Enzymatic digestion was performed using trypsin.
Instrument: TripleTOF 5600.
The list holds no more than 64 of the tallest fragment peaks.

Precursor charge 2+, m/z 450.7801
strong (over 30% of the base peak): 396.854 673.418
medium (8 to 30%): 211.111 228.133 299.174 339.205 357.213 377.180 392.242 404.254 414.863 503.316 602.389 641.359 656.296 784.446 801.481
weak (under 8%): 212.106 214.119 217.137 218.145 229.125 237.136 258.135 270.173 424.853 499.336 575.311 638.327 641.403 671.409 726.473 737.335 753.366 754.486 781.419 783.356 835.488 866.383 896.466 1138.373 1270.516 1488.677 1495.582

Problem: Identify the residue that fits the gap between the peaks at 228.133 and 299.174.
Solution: A residue mass of 71.037, that of alanine (A), matches the observed gap of 71.041.

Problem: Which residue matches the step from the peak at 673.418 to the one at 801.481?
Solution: Taking the difference yields 128.063, in agreement with glutamine (Q), residue mass 128.059.

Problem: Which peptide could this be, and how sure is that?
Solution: VQAVVSVAK - 0.99

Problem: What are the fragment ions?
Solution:
673.418: y7
228.133: b2
503.316: y5
602.389: y6
801.481: y8
404.254: y4
211.111: b2-NH3
357.213: internal-AVVS
392.242: y8-H2O 2+
299.174: b3
784.446: y8-NH3

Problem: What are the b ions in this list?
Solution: b2 and b3.